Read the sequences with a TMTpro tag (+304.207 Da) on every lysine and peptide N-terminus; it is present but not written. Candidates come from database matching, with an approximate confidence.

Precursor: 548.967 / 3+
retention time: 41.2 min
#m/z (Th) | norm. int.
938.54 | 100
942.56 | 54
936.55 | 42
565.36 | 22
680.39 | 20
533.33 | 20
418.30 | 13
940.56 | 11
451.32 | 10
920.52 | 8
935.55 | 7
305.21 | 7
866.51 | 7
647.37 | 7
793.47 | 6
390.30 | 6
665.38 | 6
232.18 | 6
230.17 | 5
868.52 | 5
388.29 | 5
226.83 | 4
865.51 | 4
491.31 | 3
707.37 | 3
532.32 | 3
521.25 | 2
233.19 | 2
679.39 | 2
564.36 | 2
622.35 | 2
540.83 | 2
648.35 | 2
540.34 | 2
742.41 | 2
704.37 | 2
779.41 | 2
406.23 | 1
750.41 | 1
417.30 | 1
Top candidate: SVMQNNSEK, probability 0.90
Mods: only the fixed ones; Elemental formula: C56[13C]14H119N15[15N]4O23S; Cleavages seen: 4 of 8; From protein: NADH-quinone oxidoreductase subunit I (nuoI, Q6MIR9); Precursor neutral mass: 1643.879 Da; Stretches of unproven order: S1-V2, N5-E8
Labelled peaks: 305.21 (intact tag), 451.32 (y_1), 491.31 (b_2), 622.35 (b_3), 750.41 (b_4)

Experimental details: The origin of the sample is Bdellovibrio bacteriovorus HD100. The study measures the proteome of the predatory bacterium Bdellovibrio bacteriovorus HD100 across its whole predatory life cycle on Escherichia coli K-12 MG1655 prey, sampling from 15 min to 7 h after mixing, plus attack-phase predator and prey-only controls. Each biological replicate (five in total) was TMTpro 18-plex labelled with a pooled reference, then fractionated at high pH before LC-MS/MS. Experimental condition: strain: HD100 and K-12 MG1655; material: cell pellet; genotype: wild type; medium: Ca/HEPES buffer. Peptides were produced with trypsin as the protease. Instrument for these spectra: Orbitrap Fusion Lumos.